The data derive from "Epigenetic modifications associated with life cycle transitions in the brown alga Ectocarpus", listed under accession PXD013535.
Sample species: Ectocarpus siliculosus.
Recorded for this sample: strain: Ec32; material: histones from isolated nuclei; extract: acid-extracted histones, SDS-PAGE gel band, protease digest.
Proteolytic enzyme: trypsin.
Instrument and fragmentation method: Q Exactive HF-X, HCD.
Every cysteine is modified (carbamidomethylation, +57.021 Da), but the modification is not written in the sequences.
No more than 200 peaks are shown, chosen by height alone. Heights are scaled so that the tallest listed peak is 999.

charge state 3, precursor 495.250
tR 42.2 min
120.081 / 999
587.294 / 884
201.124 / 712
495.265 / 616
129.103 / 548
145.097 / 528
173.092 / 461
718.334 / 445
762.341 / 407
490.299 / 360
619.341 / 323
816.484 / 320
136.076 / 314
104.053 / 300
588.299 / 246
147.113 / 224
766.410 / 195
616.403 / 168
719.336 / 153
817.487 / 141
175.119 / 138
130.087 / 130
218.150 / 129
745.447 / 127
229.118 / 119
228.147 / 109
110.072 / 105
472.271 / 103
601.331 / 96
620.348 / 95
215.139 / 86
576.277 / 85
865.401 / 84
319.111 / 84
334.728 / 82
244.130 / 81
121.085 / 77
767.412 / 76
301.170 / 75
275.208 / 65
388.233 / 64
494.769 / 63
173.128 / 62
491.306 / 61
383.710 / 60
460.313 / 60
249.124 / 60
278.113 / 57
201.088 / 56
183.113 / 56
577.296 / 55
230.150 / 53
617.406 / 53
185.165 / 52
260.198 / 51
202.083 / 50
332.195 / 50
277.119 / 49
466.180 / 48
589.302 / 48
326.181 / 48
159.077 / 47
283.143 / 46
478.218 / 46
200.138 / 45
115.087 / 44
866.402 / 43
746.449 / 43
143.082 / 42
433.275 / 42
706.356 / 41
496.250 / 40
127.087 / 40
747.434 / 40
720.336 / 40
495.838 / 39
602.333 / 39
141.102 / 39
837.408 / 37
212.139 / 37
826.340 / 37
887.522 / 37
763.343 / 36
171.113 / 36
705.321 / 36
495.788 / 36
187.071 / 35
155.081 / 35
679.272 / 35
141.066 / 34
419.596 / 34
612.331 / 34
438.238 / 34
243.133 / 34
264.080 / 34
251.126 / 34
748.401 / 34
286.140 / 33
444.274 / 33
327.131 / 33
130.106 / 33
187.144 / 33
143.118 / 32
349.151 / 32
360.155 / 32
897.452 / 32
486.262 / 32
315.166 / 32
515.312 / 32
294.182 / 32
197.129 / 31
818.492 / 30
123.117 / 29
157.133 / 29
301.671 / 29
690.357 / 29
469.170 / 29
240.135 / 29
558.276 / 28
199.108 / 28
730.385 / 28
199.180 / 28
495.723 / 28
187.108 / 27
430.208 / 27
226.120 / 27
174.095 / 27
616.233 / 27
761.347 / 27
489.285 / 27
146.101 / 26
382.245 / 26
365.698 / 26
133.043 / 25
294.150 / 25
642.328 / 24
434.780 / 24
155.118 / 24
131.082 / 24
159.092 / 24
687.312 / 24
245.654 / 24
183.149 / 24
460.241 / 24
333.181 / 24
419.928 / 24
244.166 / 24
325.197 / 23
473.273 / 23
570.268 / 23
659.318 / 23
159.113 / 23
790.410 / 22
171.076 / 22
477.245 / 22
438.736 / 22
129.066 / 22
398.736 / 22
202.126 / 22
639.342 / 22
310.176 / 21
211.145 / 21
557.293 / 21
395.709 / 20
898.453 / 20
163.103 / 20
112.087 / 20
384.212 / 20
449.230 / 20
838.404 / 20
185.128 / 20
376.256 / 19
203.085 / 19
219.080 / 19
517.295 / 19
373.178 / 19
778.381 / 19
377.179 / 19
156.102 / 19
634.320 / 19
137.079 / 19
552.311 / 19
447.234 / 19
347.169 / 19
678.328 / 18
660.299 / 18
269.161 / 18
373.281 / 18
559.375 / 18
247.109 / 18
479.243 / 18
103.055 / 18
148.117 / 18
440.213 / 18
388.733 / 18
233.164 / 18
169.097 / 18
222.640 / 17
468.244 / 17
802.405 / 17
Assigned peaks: 147.113: y1+, 275.208: y2+, 376.256: y3+, 433.275: y4+, 490.299: y5+, 245.654: y5++, 619.341: y6+, 310.176: y6++, 766.410: y7+, 383.710: y7++, 897.452: y8+, 449.230: y8++, 228.147: b2+, 325.197: b3+, 163.103: b3++, 472.271: b4+, 587.294: b5+, 294.150: b5++, 718.334: b6+, 865.401: b7+, 129.103: y1-H2O+, 130.087: y1-NH3+, 601.331: y6-H2O+, 301.170: y6-H2O++, 748.401: y7-H2O+, 570.268: b5-NH3+, 444.274: a4+, 837.408: a7+, 360.155: internal-PFD, 104.053: imm. M, 112.087: imm. R-NH3, 120.081: imm. F, 121.085: imm. F M+1, 130.106: y1-H2O+ M+1, 148.117: y1+ M+1, 301.671: y6-H2O++ M+1, 384.212: y7++ M+1, 473.273: b4+ M+1, 491.306: y5+ M+1, 588.299: b5+ M+1, 589.302: b5+ M+2, 602.333: y6-H2O+ M+1, 620.348: y6+ M+1, 719.336: b6+ M+1, 720.336: b6+ M+2, 767.412: y7+ M+1, 866.402: b7+ M+1, 898.453: y8+ M+1
Rank 1: RAPFDMFEGGTKK
Posterior probability: 99%
PTMs: none | Chemical formula: C66H102N18O19S | Intensity explained: 42% | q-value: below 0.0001 | From protein: Heat shock protein 90 (HSP2, D7FJU9) | Protein positions: 327-339 | Taxon: Ectocarpus siliculosus | Observed mass: 1482.728 Da | Residues whose order the peaks leave open: R1-A2